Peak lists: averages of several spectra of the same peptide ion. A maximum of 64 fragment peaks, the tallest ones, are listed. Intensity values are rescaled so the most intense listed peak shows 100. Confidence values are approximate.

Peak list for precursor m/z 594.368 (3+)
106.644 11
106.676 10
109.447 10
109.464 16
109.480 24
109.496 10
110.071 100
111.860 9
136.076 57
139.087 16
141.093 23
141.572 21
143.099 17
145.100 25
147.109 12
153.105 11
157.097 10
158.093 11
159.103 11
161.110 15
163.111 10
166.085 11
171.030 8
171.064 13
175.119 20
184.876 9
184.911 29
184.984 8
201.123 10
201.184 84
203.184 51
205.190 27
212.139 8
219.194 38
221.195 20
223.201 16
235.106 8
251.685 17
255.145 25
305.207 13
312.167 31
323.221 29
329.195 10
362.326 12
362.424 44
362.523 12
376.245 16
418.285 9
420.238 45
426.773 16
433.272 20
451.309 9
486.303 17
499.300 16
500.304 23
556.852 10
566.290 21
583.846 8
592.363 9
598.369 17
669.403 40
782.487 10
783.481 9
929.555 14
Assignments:
mz,ion
158.093,y1-NH3+
175.119,y1+
255.145,y2-NH3+
305.207,whole tag
312.167,y3-NH3+
329.195,y3+
420.238,b1+
426.773,b2++
499.300,y5+
500.304,b3++
556.852,b4++
583.846,b5-NH3++
592.363,b5++
598.369,y6+
669.403,y7+
782.487,y8+
783.481,y8+ iso1
929.555,y9+
What it could be:
  [iTRAQ8plex]-DK[iTRAQ8plex]FIAVGLGPR 99%
Monoisotopic mass: 1780.0821 Da; Matched intensity: 25%; From protein: Thylakoid lumenal 29 kDa protein, chloroplastic (TL29, P82281); Protein positions: 257-267; Taxon: Arabidopsis thaliana

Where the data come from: The sample was sourced from Arabidopsis thaliana. The peptide ions were fragmented by HCD.